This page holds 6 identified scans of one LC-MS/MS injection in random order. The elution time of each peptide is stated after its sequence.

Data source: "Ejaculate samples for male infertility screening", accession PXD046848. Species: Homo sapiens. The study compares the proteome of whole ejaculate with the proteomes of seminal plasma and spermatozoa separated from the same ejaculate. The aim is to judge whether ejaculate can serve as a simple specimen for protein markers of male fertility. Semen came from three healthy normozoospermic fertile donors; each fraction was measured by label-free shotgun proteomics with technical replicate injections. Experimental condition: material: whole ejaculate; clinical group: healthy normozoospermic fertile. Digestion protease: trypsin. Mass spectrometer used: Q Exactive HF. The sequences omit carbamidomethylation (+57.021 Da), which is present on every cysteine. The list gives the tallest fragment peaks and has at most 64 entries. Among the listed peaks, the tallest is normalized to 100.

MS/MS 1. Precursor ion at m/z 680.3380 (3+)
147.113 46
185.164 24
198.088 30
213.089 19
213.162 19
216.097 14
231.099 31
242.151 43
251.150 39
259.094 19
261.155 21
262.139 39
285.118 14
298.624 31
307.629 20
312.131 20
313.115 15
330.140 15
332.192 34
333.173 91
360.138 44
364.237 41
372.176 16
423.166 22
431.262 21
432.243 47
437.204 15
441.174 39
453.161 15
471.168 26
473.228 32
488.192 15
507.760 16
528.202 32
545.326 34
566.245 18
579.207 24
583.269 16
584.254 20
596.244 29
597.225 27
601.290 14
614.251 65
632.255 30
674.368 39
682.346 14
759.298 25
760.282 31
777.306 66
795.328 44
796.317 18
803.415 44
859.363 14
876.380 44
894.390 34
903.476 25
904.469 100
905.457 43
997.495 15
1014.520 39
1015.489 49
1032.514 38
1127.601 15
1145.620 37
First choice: QGGSQSSYVLQTEELVAN[+0.9840]K, 98%
Peak annotations: 147.11 y1, 198.09 internal SQ-H2O, 216.10 internal SQ, 231.10 internal TE, 242.15 internal LQ, 259.09 internal EE, 262.14 y2, 312.13 b4-H2O, 313.12 b4-NH3, 330.14 b4, 333.17 y3, 360.14 internal TEE, 372.18 internal EEL, 432.24 y4, 437.20 internal SSYV, 441.17 b5-NH3, 507.76 y9-H2O++, 528.20 b6-NH3, 545.33 y5, 614.25 b7-H2O, 632.26 b7, 674.37 y6, 777.31 b8-H2O, 795.33 b8, 803.42 y7, 876.38 b9-H2O, 894.39 b9, 904.47 y8, 1014.52 y9-H2O, 1015.49 y9-NH3, 1032.51 y9, 1127.60 y10-H2O, 1145.62 y10
RT (min): 42.0

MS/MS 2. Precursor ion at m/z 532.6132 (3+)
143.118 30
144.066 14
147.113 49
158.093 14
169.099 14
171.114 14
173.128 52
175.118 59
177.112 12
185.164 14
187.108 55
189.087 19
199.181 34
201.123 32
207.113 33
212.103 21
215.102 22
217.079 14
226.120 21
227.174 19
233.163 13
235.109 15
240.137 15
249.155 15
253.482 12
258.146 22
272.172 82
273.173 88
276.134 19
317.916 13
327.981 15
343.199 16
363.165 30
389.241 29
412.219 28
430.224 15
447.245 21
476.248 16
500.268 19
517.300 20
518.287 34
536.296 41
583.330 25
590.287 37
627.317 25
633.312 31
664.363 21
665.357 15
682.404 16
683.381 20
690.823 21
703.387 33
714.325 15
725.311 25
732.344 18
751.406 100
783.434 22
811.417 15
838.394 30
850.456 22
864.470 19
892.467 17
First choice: KDVSQSSISFQIEK, 99%
Peak annotations: 147.11 y1, 226.12 b2-H2O, 258.15 y2-H2O, 343.20 b3, 363.17 internal SFQ, 389.24 y3, 412.22 b4-H2O, 430.22 b4, 476.25 internal ISFQ, 500.27 y4-NH3, 517.30 y4, 627.32 y11++, 664.36 y5, 732.34 b7, 751.41 y6, 864.47 y7
RT (min): 26.9

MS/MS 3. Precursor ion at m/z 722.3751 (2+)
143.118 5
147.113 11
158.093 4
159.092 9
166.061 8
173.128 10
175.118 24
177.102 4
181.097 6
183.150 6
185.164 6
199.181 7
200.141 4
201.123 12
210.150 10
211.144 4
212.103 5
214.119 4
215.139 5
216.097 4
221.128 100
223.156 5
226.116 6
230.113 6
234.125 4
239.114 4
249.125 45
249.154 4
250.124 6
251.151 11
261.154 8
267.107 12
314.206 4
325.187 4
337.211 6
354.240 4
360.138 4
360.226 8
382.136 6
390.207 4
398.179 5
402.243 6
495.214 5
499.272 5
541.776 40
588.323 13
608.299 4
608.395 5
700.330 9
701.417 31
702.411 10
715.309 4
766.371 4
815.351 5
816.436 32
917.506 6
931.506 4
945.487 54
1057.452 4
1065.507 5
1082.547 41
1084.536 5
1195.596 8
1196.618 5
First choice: TFIHEDIWNIR, 99%
Peak annotations: 158.09 y1-NH3, 159.09 W immonium, 175.12 y1, 221.13 a2, 223.16 internal IH-CO, 249.13 b2, 251.15 internal IH, 382.14 internal HED, 402.24 y3, 499.27 b4, 541.78 y8++, 588.32 y4, 701.42 y5, 816.44 y6, 945.49 y7, 1065.51 y8-NH3, 1082.55 y8
RT (min): 53.4

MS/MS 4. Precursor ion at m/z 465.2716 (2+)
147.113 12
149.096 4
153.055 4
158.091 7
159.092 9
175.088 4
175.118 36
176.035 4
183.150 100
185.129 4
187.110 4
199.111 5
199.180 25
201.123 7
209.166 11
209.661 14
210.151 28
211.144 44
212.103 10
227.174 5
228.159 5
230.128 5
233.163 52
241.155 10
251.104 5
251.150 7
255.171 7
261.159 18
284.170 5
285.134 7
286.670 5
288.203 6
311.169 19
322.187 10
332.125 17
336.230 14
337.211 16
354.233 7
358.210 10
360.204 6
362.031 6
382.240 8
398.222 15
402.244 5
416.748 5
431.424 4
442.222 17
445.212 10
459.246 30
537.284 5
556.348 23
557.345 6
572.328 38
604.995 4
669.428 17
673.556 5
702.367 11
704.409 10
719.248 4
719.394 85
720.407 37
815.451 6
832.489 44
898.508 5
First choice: PLFIHFR, 99%
Peak annotations: 158.09 y1-NH3, 175.12 y1, 183.15 a2, 211.14 b2, 233.16 internal LF-CO, 251.15 internal IH, 261.16 internal LF, 285.13 internal HF, 286.67 y4++, 322.19 y2, 358.21 b3, 360.20 y5++, 416.75 y6++, 442.22 y3-NH3, 459.25 y3, 572.33 y4, 702.37 y5-NH3, 719.39 y5, 815.45 y6-NH3, 832.49 y6
RT (min): 46.9

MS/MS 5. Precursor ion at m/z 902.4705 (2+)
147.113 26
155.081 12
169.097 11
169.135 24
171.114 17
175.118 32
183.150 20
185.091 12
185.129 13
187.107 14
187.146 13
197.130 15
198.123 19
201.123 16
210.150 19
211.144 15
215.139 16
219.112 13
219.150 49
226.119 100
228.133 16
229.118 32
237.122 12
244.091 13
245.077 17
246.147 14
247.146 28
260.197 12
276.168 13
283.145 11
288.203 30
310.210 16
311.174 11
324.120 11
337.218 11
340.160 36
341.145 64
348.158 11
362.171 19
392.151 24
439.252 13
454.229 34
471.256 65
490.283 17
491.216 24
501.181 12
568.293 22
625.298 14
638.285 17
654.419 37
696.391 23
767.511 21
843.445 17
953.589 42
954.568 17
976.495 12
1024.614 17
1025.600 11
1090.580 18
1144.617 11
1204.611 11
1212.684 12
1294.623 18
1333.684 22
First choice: VFDEFKPLVEEPQNL, 90%
Peak annotations: 219.15 a2, 229.12 y2-NH3, 246.15 y2, 247.15 b2, 362.17 b3, 454.23 y4-NH3, 471.26 y4, 491.22 b4, 638.29 b5, 976.50 b8, 1204.61 b10, 1333.68 b11
RT (min): 56.5

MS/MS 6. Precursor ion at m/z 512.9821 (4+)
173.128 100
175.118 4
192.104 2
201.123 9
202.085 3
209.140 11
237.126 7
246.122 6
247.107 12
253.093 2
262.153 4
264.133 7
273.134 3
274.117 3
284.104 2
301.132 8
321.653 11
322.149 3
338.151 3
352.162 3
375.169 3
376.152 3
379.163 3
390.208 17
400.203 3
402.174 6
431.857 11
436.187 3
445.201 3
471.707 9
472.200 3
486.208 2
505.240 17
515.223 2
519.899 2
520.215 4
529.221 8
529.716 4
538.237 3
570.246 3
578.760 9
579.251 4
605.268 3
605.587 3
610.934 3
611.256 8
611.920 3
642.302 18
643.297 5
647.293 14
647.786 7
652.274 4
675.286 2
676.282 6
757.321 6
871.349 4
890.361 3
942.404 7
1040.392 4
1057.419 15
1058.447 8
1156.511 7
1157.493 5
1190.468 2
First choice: SIQYTYHVDANDHDQSR, 99%
Peak annotations: 173.13 a2, 175.12 y1, 201.12 b2, 253.09 internal DH, 262.15 y2, 273.13 internal YH-CO, 301.13 internal YH, 321.65 y5++, 352.16 internal HVD, 379.16 y6++, 390.21 y3, 431.86 y11+++, 436.19 y7++, 471.71 y8++, 486.21 y12+++, 505.24 y4, 515.22 internal YHVD, 519.90 y13+++, 520.22 y9-H2O++, 529.22 y9++, 570.25 y10-NH3++, 578.76 y10++, 642.30 y5, 647.29 y11++, 757.32 y6, 871.35 y7, 942.40 y8, 1040.39 y9-NH3, 1057.42 y9, 1156.51 y10
RT (min): 14.5